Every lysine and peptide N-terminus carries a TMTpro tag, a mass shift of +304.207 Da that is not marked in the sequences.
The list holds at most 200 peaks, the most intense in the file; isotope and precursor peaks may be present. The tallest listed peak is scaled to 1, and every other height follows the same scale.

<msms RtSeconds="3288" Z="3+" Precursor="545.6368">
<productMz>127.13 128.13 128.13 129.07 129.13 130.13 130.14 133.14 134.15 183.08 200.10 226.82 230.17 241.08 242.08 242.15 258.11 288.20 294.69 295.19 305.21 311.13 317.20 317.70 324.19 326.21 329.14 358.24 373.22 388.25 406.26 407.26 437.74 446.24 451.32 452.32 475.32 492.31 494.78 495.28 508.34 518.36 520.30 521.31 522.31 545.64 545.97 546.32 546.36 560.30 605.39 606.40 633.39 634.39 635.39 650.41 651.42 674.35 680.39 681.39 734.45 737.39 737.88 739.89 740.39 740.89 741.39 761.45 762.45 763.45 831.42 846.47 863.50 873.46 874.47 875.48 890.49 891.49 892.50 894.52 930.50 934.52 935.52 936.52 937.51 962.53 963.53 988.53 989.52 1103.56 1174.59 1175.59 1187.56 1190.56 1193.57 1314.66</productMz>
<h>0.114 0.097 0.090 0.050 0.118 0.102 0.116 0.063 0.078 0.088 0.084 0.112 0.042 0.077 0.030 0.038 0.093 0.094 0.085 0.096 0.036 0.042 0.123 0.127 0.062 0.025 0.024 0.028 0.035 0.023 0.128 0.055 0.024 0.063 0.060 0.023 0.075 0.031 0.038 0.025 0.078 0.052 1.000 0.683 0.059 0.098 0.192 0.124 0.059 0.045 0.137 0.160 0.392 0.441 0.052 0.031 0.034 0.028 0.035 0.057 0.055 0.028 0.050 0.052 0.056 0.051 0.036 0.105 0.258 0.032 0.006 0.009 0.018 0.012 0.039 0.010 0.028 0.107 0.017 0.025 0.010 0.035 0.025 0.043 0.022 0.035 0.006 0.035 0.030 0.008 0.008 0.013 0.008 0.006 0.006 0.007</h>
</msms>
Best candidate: RADNLNMVELR
Est. probability: 0.90
Error: -0.5 ppm
Explained intensity: 16%
Bond coverage: 6 of 10
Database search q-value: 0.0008
From protein: FusA/NodT family protein (Bd0707, Q6MPY1)
Protein's organism: Bdellovibrio bacteriovorus
Precursor neutral mass: 1633.889 Da
Order not shown by the fragments: N4-N6, V8-E9, L10-R11
Fragment assignments: 288.20: y2, 1103.56: y9, 1174.59: y10, 324.19: b3++, 494.78: b6++, 560.30: b7++, 674.35: b9++, 545.64: parent+++, 305.21: whole tag, 127.13: tag reporter, 128.13: tag reporter, 128.13: tag reporter, 129.13: tag reporter, 130.13: tag reporter, 130.14: tag reporter, 133.14: tag reporter, 134.15: tag reporter, 495.28: b6++ iso1

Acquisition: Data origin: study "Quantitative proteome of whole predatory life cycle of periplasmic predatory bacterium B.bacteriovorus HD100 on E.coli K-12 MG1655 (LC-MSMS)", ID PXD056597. The biological source of the sample is Bdellovibrio bacteriovorus HD100. Conditions of this sample: strain: HD100 and K-12 MG1655; material: cell pellet; genotype: wild type; medium: Ca/HEPES buffer. The digestion used trypsin. For these measurements the instrument was Orbitrap Fusion Lumos.